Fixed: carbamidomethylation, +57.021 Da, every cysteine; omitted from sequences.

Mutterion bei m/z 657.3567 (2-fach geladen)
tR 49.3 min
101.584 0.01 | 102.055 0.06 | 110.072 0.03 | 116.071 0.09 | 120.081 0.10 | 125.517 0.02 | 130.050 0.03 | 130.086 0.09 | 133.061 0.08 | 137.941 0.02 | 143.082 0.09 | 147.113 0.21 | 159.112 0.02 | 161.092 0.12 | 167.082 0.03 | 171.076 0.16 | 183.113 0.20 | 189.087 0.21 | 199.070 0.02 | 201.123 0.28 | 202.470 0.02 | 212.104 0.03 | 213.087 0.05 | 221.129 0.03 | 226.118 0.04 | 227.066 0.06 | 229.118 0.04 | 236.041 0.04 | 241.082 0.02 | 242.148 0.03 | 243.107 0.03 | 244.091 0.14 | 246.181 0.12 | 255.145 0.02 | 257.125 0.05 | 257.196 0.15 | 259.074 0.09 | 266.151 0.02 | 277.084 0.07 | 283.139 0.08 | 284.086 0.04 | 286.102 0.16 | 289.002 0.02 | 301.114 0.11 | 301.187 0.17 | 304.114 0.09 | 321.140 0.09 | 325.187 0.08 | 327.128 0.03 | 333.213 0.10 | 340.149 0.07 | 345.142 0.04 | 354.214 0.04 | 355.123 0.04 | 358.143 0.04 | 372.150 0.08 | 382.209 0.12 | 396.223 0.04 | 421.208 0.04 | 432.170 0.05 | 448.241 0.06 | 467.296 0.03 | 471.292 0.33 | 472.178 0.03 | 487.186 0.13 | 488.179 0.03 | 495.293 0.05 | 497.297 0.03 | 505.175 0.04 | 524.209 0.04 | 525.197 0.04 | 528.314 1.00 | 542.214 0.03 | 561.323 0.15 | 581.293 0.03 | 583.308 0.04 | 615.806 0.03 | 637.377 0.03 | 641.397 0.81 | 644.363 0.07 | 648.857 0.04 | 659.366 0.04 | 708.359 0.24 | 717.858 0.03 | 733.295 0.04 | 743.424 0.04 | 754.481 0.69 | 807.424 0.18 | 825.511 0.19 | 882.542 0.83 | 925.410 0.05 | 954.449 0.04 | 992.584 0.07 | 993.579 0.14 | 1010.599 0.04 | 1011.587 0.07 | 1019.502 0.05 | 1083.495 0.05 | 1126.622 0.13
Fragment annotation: 147.113 y1 +K, 246.181 y2 +V, 471.292 y5 +PGA, 528.314 y6 +G, 641.397 y7 +L, 754.481 y8 +I, 825.511 y9 +A, 882.542 y10 +G, 1010.599 y11 +Q, 189.087 b2 +ST, 304.114 b3 +D, 432.170 b4 +Q, 130.086 y1-NH3, 993.579 y11-NH3, 171.076 b2-H2O, 286.102 b3-H2O, 161.092 a2, 212.104 int(GPG), 226.118 int(PGA), 242.148 int(GAI), 244.091 int(DQ), 257.125 int(QGA), 283.139 int(GPGA), 301.114 int(DQG), 325.187 int(LGPG), 327.128 int(TDQ-H2O), 345.142 int(TDQ), 372.150 int(DQGA)
Possible sequences: {"STDQGAILGPGAVK": "very high"}
Elemental formula: C56H96N16O20
Precursor mass error: +0.1 ppm
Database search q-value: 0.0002
Order taken from the database: S1-T2, P10-A12
Looks chimeric with: EVEM(+15.99)VM(+15.99)LDSVK/2 at m/z 656.31, with 229.118 b2, 333.213 y3, 448.241 y4, 561.323 y5, 708.359 y6, 807.424 y7

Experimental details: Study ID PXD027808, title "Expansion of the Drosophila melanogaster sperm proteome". Sample from Drosophila melanogaster. Conditions of this sample: strain: w1118; material: sperm from seminal vesicles; time: 7 days old; medium: cornmeal medium. The protease here was trypsin. Measured on Q Exactive.